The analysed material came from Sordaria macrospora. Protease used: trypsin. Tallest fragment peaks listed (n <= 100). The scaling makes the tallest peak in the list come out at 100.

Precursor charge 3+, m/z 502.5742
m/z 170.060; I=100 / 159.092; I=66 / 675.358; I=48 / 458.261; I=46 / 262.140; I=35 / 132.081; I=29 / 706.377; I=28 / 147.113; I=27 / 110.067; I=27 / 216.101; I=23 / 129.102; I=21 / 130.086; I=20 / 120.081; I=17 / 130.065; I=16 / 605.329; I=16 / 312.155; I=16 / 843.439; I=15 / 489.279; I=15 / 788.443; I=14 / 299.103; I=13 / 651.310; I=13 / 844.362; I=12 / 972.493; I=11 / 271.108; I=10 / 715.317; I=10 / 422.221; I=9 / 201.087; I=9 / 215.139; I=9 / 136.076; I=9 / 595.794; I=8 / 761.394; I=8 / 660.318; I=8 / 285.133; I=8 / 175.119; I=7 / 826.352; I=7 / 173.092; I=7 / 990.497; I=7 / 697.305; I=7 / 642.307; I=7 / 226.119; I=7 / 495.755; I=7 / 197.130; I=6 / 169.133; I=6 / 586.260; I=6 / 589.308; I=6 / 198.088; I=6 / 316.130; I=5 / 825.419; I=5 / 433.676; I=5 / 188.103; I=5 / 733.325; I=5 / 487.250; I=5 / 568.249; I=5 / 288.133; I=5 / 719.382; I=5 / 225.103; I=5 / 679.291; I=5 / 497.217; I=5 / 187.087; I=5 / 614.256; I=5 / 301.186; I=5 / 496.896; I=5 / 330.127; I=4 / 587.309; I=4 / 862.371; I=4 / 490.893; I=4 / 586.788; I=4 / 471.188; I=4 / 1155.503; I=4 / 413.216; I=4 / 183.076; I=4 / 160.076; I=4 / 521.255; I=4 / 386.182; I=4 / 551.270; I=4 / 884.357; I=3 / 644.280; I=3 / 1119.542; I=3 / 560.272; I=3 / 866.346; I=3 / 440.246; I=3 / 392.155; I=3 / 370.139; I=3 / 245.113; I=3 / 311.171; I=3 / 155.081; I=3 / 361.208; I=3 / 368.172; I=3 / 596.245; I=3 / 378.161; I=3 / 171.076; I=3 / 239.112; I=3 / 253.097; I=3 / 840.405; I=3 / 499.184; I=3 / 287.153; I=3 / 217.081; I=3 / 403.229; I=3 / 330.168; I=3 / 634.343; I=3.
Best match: WEAEFHTFPVDK
Chance of being right: 99%
Elemental formula: C72H96N16O20 | Monoisotopic mass: 1504.6987 Da | Error: +1.4 ppm | Explained intensity: 43% | Backbone bonds with an ion: 11 of 11 | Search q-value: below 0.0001 | From protein: Protein kinase C-like (SMACR_04666, A0A8S8ZTD4) | Protein's organism: Sordaria macrospora | Stretches of unproven order: none
Explained peaks: {"imm F": 120.081, "y1-H2O": 129.102, "y1-NH3": 130.086, "y1": 147.113, "imm W": 159.092, "y2-NH3": 245.113, "y2": 262.140, "a2": 288.133, "internal PVD": 312.155, "b2": 316.130, "internal EAE": 330.127, "y3": 361.208, "internal FHT-H2O": 368.172, "internal FHT": 386.182, "y7-H2O²⁺": 413.216, "y7²⁺": 422.221, "y4-H2O": 440.246, "y4": 458.261, "y8²⁺": 495.755, "prec-NH3³⁺": 496.896, "y9-H2O²⁺": 551.270, "y9²⁺": 560.272, "y10-H2O²⁺": 586.788, "y10²⁺": 595.794, "y5": 605.329, "y11-H2O²⁺": 651.310, "y11²⁺": 660.318, "y6": 706.377, "y7-H2O": 825.419, "y7": 843.439, "y8-H2O": 972.493, "y8": 990.497, "y9": 1119.542}